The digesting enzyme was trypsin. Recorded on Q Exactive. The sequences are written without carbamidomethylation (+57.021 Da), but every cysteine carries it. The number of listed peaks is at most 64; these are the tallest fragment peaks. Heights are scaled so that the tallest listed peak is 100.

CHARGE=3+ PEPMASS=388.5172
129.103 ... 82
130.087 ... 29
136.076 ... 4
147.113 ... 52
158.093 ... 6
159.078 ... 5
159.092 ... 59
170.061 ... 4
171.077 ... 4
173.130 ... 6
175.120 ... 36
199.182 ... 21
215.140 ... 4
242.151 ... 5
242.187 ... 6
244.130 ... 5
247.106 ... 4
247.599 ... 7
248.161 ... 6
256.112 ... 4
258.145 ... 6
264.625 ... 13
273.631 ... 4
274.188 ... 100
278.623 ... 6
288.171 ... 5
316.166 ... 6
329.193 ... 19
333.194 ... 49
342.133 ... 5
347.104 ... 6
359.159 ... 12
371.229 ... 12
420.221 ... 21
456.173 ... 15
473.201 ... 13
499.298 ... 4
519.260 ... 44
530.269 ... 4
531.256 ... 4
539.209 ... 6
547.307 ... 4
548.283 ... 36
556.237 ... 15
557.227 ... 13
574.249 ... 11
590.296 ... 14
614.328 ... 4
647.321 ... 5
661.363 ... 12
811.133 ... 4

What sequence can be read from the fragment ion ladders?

The precursor ion at m/z 388.5172 carries charge 3+, so its neutral mass is 1162.530 Da.

The y ions, taken from the C-terminus, build up from water plus a proton (19.018):
y1 147.113: +128.095 = K
y2 333.194: +186.081 = W
y? 519.260: +186.066 = possibly W, or A + D, or E + G
y? 590.296: +71.036 = A
Step from the last y ion to MH+: 573.24 = residues not identified by this step

From the N-terminus, the b series, with one proton (1.007) as its origin:
b2 244.130: +243.123 = possibly D + K, or R + S
b3 359.159: +115.029 = D
b4 473.201: +114.042 = N
b5 574.249: +101.048 = T

The steps fix <243.123>DNTA<186.066>WK, where a mass stands for residues that they leave open.

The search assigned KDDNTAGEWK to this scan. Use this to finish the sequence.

KD accounts for the 243.123 gap (calc. 243.122).
GE accounts for the 186.066 gap (calc. 186.064).
The peptide's calculated mass is 1162.525 Da.

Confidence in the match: very strong, 99%
Fragment ions: 129.103 y1-H2O, 130.087 y1-NH3, 147.113 y1, 159.092 imm(W), 171.077 b3-H2O 2+, 244.130 b2, 278.623 b5-H2O 2+, 316.166 y2-NH3, 333.194 y2, 342.133 b3-NH3, 359.159 b3, 456.173 b4-NH3, 473.201 b4, 519.260 y4, 556.237 b5-H2O, 557.227 b5-NH3, 574.249 b5, 590.296 y5